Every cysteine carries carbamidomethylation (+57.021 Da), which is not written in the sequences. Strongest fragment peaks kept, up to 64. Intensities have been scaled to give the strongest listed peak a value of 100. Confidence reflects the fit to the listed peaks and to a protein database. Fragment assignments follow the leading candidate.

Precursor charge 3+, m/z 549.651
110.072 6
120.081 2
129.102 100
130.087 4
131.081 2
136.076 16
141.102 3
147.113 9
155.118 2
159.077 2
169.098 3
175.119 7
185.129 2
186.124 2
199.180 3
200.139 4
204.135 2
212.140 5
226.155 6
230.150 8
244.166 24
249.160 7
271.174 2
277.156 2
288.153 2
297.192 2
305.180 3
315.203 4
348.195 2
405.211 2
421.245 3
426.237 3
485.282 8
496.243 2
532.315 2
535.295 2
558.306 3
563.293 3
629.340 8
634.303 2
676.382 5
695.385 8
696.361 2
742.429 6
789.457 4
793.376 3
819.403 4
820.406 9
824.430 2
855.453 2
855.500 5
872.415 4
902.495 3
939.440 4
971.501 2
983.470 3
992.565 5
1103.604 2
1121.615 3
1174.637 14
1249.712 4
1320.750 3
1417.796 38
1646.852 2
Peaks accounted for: 147.11: y(1); 244.17: y(2); 315.20: y(3); 558.31: y(5); 629.34: y(6); 742.43: y(7); 855.50: y(8); 992.57: y(9); 1121.62: y(10); 1249.71: y(11); 1320.75: y(12); 1417.80: y(13); 230.15: b(2); 129.10: y(1)-H2O; 130.09: y(1)-NH3; 226.16: y(2)-H2O; 297.19: y(3)-H2O; 1103.60: y(10)-H2O; 212.14: b(2)-H2O; 426.24: int PAKE; 563.29: int PAKEH; 676.38: int PAKEHL; 110.07: immonium H
Leading candidate: TKPAKEHLIAGWAPK
Confidence: 0.99
Other candidates: n/a
PTMs: none | Molecular formula: C77H123N21O19 | Monoisotopic mass: 1645.9304 Da | Matched intensity: 63% | Backbone bonds with an ion: 12 of 14 | Source protein: Dehydroascorbate reductase (LOC100823882, I1HMD7) | Location: 196-210 | Neutral mass: 1645.931 Da | Order taken from the database: T1-K2, G11-W12

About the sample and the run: Source organism: Brachypodium distachyon. Sample conditions: material: leaf; health: healthy; extract: co-immunoprecipitation eluate, in-gel trypsin digest. Digest: trypsin. Acquired on Q Exactive HF. Note that fragments of known charge are reported as if singly charged.